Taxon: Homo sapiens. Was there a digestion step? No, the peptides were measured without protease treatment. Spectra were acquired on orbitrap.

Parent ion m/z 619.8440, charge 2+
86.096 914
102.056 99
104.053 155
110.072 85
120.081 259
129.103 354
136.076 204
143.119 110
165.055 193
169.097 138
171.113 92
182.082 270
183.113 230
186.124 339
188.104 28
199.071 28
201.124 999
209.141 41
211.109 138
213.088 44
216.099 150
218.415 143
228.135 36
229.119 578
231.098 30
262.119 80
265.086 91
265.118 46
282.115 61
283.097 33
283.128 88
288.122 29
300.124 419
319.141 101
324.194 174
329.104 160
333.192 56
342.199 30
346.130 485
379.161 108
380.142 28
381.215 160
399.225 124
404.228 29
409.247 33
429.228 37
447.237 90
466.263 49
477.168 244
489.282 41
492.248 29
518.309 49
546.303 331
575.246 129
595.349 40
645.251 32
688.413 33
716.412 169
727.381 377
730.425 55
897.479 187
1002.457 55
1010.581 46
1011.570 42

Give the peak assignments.
m/z 86.096: immonium L/I
m/z 102.056: a1
m/z 120.081: immonium F
m/z 136.076: immonium Y
m/z 143.119: internal IG-CO
m/z 171.113: internal IG
m/z 182.082: y1
m/z 186.124: internal GK
m/z 201.124: a2
m/z 211.109: b2-H2O
m/z 228.135: internal GIG
m/z 229.119: b2
m/z 262.119: internal GGF
m/z 319.141: internal GGFG
m/z 324.194: b3-H2O
m/z 333.192: internal FGK
m/z 342.199: b3
m/z 381.215: b4-H2O
m/z 399.225: b4
m/z 409.247: y3
m/z 466.263: y4
m/z 727.381: y7
m/z 897.479: y9
m/z 1010.581: y10

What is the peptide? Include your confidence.
EVIGIGGFGKVY (99%)

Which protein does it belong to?
Mitogen-activated protein kinase kinase kinase 11 (MAP3K11, Q16584), residues 121 to 132.